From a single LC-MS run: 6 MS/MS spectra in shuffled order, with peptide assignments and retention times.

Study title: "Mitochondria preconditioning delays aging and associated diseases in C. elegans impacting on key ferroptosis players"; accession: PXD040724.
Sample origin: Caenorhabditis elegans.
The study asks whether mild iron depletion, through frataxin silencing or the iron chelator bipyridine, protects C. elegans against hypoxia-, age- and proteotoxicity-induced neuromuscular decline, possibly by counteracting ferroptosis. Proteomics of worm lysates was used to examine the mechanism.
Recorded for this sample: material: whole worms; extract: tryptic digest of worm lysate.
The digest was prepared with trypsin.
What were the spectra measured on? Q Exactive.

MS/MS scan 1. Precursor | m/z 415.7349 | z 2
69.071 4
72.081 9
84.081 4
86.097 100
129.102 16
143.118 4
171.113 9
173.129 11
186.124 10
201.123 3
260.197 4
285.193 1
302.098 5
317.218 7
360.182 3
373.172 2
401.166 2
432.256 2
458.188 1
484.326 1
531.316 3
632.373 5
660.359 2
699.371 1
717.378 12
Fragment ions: y2 +KI = 260.197, y3 +G = 317.218, y5 +DV = 531.316, y6 +E = 660.359, y7 +G = 717.378, b2 +IG = 171.113, b7 = 699.371, a2 = 143.118, GK internal = 186.124, VGK internal = 285.193, GED internal = 302.098, GEDV internal = 401.166, immonium V = 72.081, immonium K-NH3 = 84.081, immonium L/I = 86.097
Sequence: IGEDVGKI
Match confidence: high, 99%
Elution time: 51.9 minutes

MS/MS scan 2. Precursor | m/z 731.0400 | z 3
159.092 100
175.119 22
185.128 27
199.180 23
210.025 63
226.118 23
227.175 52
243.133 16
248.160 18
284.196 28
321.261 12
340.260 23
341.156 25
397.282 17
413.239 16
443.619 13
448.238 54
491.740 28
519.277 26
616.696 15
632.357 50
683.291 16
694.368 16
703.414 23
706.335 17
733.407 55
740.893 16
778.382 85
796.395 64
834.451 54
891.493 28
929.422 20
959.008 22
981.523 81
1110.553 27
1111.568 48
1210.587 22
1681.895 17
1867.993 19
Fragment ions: y2 +TK = 248.160, y4 +AE = 448.238, y5 +A = 519.277, y6 +L = 632.357, y7 +T = 733.407, y8 +T = 834.451, y9 +F = 981.523, y10 +E = 1110.553, b8 = 796.395, b9^2 +W = 491.740, b11 +VE = 1210.587, b8-H2O = 778.382, LA internal = 185.128, immonium W = 159.092
Sequence: TAQHSASIWVEFTTLAAETK
Match confidence: high, 99%
Elution time: 141.1 minutes

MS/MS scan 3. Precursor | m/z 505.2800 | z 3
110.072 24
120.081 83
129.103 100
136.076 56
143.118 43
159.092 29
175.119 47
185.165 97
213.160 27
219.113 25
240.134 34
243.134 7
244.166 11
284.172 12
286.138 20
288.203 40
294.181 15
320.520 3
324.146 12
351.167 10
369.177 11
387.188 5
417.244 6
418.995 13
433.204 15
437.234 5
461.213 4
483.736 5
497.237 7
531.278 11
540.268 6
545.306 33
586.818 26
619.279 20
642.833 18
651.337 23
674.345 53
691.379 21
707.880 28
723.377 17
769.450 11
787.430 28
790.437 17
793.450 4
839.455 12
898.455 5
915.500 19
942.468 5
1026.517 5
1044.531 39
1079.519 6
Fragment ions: y1 +R = 175.119, y2 +L = 288.203, y3 +E = 417.244, y4 +Q = 545.306, y5 +E = 674.345, y6 +I = 787.430, y8 +EQ = 1044.531, y9^2 +K = 586.818, y10^2 +E = 651.337, y11^2 +L = 707.880, b2 +VL = 213.160, y7-NH3 = 898.455, y8-H2O = 1026.517, a2 = 185.165, LE internal = 243.134, EKE-H2O internal = 369.177, EKE internal = 387.188
Sequence: VLEKEQIEQELR
Match confidence: high, 99%
Elution time: 61.5 minutes

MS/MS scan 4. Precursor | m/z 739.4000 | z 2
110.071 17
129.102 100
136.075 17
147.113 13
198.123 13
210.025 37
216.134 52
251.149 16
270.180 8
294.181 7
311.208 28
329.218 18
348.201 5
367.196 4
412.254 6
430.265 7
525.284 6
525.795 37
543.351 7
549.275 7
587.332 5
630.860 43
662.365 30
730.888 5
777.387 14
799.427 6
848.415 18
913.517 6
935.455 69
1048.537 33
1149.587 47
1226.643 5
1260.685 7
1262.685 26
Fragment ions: y5 = 549.275, y6 +L = 662.365, y7 +D = 777.387, y8 +A = 848.415, y9 +S = 935.455, y10 +I = 1048.537, y11 +T = 1149.587, b2 +SK = 216.134, b3 +L = 329.218, b4 +T = 430.265, b5 +I = 543.351, b2-H2O = 198.123, b3-H2O = 311.208, b4-H2O = 412.254, parent-NH3^2 = 730.888, immonium Y = 136.075
Sequence: SKLTISADLGYGPR
Match confidence: high, 99%
Elution time: 75.8 minutes

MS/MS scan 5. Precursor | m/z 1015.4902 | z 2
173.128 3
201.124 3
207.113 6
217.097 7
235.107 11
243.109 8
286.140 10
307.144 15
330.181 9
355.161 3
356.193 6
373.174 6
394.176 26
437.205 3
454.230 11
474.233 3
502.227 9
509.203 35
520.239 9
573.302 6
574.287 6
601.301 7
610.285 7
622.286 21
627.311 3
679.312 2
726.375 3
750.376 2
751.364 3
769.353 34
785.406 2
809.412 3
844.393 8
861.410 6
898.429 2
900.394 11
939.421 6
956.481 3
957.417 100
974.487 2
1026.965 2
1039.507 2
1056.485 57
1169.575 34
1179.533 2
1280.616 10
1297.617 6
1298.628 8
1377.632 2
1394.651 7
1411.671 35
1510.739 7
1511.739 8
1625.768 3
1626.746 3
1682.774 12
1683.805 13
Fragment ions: y2 +C[+57.0215]K = 307.144, y3 +S = 394.176, y4 +D = 509.203, y5 +I = 622.286, y6 +F = 769.353, y7 +M = 900.394, y8 +G = 957.417, y9 +V = 1056.485, y10 +L = 1169.575, y11 +Q = 1297.617, y12 +N = 1411.671, y13 +V = 1510.739, y14 +D = 1625.768, y15 +G = 1682.774, b2 +FS = 235.107, b5 +IGD = 520.239, b8 +VNQ = 861.410, b9 +L = 974.487, y12-NH3 = 1394.651, b2-H2O = 217.097, b3-H2O = 330.181, b5-H2O = 502.227, b6-H2O = 601.301, b9-H2O = 956.481, a2 = 207.113, SI-CO internal = 173.128, SI internal = 201.124, NQ internal = 243.109, IGD internal = 286.140, NQL internal = 356.193, SIGD internal = 373.174, y11 isotope = 1298.628, y13 isotope = 1511.739
Sequence: FSIGDVNQLVGMFIDSC[+57.0215]K
Match confidence: high, 99%
Elution time: 207.3 minutes

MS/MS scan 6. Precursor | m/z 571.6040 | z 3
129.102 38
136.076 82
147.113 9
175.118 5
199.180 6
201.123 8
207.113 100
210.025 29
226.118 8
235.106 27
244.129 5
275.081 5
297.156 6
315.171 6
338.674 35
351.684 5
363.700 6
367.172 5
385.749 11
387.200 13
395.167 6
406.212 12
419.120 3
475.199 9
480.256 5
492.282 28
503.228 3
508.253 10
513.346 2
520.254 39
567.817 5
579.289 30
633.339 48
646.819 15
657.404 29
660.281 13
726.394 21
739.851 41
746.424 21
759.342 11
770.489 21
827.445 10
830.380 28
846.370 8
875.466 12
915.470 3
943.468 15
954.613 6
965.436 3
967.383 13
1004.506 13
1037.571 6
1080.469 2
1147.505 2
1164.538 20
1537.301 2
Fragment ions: y1 +K = 147.113, y3 +C[+57.0215]V = 406.212, y4 +N = 520.254, y5 +I = 633.339, y6 +I = 746.424, y7 +E = 875.466, y8 +E = 1004.506, y9 +C[+57.0215] = 1164.538, y10^2 +K = 646.819, y12^2 +AD = 739.851, b2 +AY = 235.106, b8 = 967.383, b9 +I = 1080.469, y1-H2O = 129.102, y4-NH3 = 503.228, y9-NH3 = 1147.505, a2 = 207.113, DK internal = 244.129, NC[+57.0215] internal = 275.081, ADKC[+57.0215] internal = 475.199, immonium Y = 136.076
Sequence: AYADKC[+57.0215]EEIINC[+57.0215]VK
Match confidence: high, 99%
Elution time: 63.5 minutes